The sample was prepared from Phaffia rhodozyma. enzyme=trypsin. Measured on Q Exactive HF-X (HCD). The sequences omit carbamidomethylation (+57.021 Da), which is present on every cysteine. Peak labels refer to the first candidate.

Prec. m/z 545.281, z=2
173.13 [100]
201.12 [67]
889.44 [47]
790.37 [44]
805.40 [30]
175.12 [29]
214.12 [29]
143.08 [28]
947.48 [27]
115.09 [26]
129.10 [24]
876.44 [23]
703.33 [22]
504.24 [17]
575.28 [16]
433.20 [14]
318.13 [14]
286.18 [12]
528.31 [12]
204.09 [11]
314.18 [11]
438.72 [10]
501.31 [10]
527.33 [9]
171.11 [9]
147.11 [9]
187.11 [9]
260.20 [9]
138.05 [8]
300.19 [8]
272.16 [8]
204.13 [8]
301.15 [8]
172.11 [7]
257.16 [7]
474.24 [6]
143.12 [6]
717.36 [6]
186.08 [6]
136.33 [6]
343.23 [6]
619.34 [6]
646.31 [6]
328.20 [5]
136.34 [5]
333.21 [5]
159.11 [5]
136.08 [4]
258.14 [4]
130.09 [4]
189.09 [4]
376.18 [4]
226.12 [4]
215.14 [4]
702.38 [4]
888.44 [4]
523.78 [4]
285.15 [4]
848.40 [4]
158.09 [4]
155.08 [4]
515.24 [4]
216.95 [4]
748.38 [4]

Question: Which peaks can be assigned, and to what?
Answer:
ion	m/z
y1	147.11
y2	204.13
y4	376.18
y5	433.20
y6	504.24
y7	575.28
y8	646.31
y9	703.33
y10	790.37
y11	889.44
b2	201.12
b3	300.19
y1-H2O	129.10
y1-NH3	130.09
y2-NH3	187.11
y3-H2O	301.15
a2	173.13
AA-CO internal	115.09
AA internal	143.08
AAA internal	214.12
VVS internal	286.18

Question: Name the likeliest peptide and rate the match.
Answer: TVVSGAAAGGDGK
Confidence: 99%
Alternative assignments: none